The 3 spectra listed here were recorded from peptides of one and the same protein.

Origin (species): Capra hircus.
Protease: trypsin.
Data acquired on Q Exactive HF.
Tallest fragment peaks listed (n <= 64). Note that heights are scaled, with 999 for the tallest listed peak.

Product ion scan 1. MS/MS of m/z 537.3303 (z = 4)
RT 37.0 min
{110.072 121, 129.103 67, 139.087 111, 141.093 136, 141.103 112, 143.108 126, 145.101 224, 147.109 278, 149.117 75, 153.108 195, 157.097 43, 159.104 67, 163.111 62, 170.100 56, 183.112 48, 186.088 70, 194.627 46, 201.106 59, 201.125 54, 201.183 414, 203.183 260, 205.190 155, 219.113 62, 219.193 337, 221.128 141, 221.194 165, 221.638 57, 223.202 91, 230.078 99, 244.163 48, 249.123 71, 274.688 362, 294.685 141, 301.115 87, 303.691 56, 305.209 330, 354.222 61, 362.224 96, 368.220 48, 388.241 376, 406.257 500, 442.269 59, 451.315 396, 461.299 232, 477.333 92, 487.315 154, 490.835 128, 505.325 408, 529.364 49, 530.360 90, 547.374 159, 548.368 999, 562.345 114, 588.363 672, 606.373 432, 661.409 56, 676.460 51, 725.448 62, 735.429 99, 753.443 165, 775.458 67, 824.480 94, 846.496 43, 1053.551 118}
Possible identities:
* [iTRAQ8plex]-TVTFANDLK[iTRAQ8plex]PK[iTRAQ8plex] (99%)
Peak labels: int. AN (186.09); int. FA (219.11); int. TF-CO (221.13); int. ND (230.08); int. TF (249.12); y(2)(2+) (274.69); int. AND (301.12); intact tag (305.21); b(1) (406.26); y(1) (451.32); a(2) (477.33); b(2)-H2O (487.32); y(3)(2+) (490.84); b(2) (505.33); y(2)-H2O (530.36); y(4)(2+) (547.37); y(2) (548.37); b(3)-H2O (588.36); b(3) (606.37); a(4) (725.45); b(4)-H2O (735.43); b(4) (753.44); int. NDLK[iTRAQ8plex] (775.46); b(5) (824.48); b(7) (1053.55)

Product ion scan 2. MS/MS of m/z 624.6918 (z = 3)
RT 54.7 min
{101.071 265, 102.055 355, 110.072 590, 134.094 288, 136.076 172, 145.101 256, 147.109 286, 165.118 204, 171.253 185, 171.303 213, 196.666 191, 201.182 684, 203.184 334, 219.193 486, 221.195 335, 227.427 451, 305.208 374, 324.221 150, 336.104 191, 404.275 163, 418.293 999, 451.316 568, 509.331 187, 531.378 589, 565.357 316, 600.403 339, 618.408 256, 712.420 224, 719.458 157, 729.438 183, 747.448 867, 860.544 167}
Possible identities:
* [iTRAQ8plex]-ILSELQGDFNK[iTRAQ8plex] (99%)
Peak labels: immonium Q (101.07); immonium E (102.06); intact tag (305.21); b(1) (418.29); y(1) (451.32); b(2) (531.38); y(2) (565.36); b(3)-H2O (600.40); b(3) (618.41); y(3) (712.42); a(4) (719.46); b(4)-H2O (729.44); b(4) (747.45); b(5) (860.54)

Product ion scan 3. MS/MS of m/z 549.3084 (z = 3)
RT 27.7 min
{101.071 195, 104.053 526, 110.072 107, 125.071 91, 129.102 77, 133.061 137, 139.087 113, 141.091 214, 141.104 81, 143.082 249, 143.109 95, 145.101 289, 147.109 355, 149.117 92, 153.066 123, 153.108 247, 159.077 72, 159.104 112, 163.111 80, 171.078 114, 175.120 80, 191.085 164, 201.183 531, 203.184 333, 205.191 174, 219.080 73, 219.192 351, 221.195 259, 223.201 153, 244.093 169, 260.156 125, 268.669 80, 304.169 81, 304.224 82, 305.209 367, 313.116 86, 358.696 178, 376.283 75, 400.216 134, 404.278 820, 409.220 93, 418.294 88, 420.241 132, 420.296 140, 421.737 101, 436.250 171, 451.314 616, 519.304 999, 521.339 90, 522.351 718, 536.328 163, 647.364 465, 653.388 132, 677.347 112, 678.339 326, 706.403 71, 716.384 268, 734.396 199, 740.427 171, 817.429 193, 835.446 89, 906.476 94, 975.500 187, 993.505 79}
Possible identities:
* [iTRAQ8plex]-VDQSTASMAK[iTRAQ8plex] (90%)
Peak labels: immonium Q (101.07); immonium M (104.05); int. AS (159.08); int. SM-CO (191.09); int. SM (219.08); int. DQ (244.09); intact tag (305.21); a(1) (376.28); b(1) (404.28); y(1) (451.31); b(2) (519.30); y(2) (522.35); b(3) (647.36); y(3) (653.39); a(4) (706.40); b(4)-H2O (716.38); b(4) (734.40); y(4) (740.43); b(5)-H2O (817.43); b(5) (835.45); b(6) (906.48); b(7)-H2O (975.50); b(7) (993.51)

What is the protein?
IKBKB interacting protein (IKBIP, A0A8C2NHQ6).

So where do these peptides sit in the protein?
VDQSTASMAK (288-297), ILSELQGDFNK (376-386), TVTFANDLKPK (404-414).

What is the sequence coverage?
covered=32; length=486 residues; coverage=7%